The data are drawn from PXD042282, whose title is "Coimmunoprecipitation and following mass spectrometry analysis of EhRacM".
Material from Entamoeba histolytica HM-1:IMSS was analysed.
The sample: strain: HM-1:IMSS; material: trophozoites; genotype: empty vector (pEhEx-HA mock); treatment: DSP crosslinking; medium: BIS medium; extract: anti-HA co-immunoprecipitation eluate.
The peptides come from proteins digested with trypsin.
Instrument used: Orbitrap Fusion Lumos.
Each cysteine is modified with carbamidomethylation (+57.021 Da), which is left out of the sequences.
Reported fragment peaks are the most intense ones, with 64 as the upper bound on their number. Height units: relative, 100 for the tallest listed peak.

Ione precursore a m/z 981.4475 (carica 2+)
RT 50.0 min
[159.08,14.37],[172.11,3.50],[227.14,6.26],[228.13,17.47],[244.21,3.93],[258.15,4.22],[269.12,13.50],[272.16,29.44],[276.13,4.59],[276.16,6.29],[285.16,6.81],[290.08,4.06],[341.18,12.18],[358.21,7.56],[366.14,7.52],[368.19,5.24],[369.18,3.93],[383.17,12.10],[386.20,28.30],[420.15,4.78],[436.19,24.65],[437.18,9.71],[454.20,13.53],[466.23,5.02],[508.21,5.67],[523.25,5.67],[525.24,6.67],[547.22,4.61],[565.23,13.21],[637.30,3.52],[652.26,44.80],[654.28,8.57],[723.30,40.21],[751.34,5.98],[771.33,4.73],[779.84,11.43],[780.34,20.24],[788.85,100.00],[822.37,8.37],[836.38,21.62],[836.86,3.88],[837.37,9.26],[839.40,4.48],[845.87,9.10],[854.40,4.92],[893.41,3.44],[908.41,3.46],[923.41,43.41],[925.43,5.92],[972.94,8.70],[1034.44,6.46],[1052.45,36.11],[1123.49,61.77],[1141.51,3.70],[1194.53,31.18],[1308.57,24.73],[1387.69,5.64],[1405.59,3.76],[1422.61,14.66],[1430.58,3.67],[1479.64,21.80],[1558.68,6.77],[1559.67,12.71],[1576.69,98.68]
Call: TGLNPGNNAAESLASECEK (confidence 99%)
Mods: only the fixed ones; Elemental formula: C78H128N24O33S; Monoisotopic mass: 1960.8796 Da; Error: +0.4 ppm; Bonds covered: 16 of 18; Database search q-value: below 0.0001; From protein: Alcohol dehydrogenase, putative (EHI_166490, C4M7F5); Species: Entamoeba histolytica
Annotation: 276.16 -> y2; 436.19 -> y3; 565.23 -> y4; 652.26 -> y5; 723.30 -> y6; 836.38 -> y7; 923.41 -> y8; 1052.45 -> y9; 1123.49 -> y10; 1194.53 -> y11; 1308.57 -> y12; 1422.61 -> y13; 1479.64 -> y14; 1576.69 -> y15; 788.85 -> y15^2+; 845.87 -> y16^2+; 159.08 -> b2; 272.16 -> b3; 386.20 -> b4; 839.40 -> b9; 258.15 -> y2-H2O; 547.22 -> y4-H2O; 1034.44 -> y9-H2O; 1405.59 -> y13-NH3; 1558.68 -> y15-H2O; 1559.67 -> y15-NH3; 779.84 -> y15-H2O^2+; 780.34 -> y15-NH3^2+; 836.86 -> y16-H2O^2+; 368.19 -> b4-H2O; 369.18 -> b4-NH3; 466.23 -> b5-NH3; 523.25 -> b6-NH3; 637.30 -> b7-NH3; 751.34 -> b8-NH3; 822.37 -> b9-NH3; 893.41 -> b10-NH3; 358.21 -> a4; 972.94 -> parent-NH3^2+; 228.13 -> internal LN; 269.12 -> internal NPG; 285.16 -> internal GLN; 290.08 -> internal EC; 383.17 -> internal NPGN; 454.20 -> internal PGNNA; 525.24 -> internal PGNNAA